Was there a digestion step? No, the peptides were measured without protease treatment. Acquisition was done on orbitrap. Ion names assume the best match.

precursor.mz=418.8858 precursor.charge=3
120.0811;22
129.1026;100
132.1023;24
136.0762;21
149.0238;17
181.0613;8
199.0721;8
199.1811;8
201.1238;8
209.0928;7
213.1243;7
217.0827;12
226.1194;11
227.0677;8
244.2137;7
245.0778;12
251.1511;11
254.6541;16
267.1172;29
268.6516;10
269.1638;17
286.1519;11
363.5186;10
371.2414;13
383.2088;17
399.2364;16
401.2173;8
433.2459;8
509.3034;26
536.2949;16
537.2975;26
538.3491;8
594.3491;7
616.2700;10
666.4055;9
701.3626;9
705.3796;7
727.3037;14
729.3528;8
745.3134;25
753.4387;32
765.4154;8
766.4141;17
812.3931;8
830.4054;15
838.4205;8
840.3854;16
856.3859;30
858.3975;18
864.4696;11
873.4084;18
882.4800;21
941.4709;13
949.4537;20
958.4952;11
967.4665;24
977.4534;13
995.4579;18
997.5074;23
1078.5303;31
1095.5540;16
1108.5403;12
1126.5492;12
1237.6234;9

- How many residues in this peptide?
  The peptide is 10 residues long.

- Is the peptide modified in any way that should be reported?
  Modifications to report: none.

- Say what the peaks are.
  * 132.1023 = y1 +L
* 269.1638 = y2 +H
* 538.3491 = y4 +RL
* 666.4055 = y5 +Q
* 753.4387 = y6 +S
* 882.4800 = y7 +E
* 997.5074 = y8 +D
* 1126.5492 = y9 +E
* 873.4084 = b7
* 251.1511 = y2-H2O
* 864.4696 = y7-H2O
* 1108.5403 = y9-H2O
* 856.3859 = b7-NH3

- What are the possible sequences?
  KEDESQRLHL - 99%

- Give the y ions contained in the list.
  y1, y2, y4, y5, y6, y7, y8 and y9.

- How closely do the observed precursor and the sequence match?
  Expected m/z 418.8861; deviation -0.7 ppm.